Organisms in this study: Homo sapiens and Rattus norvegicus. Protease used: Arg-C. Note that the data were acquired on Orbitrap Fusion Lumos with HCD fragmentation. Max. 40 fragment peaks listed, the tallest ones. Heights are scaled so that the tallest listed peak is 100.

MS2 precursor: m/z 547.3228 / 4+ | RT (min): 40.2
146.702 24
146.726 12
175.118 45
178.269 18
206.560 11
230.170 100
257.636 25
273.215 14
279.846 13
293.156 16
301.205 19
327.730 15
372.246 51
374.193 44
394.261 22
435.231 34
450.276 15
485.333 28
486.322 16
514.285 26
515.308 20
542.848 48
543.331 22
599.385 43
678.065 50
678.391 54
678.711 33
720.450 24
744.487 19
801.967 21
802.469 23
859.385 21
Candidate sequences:
1. (tmt)-AAINQK(tmt)LIETGERER (very strong)
Modified residues: a TMT 6/10/11-plex tag on the N-terminus and a TMT 6/10/11-plex tag on K6; Chemical formula: C88[13C]8H166N26[15N]2O29; Calculated mass: 2185.2585 Da; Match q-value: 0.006; Measured neutral mass: 2185.262 Da
Labelled peaks:
* 230.170 = tag ion
* 372.246 = b2+
* 542.848 = b6++
* 175.118 = y1+
* 374.193 = y6++
* 599.385 = b7++
* 485.333 = b3+
* 720.450 = b9++
* 859.385 = y7-NH3+
* 301.205 = b1+
* 273.215 = a1+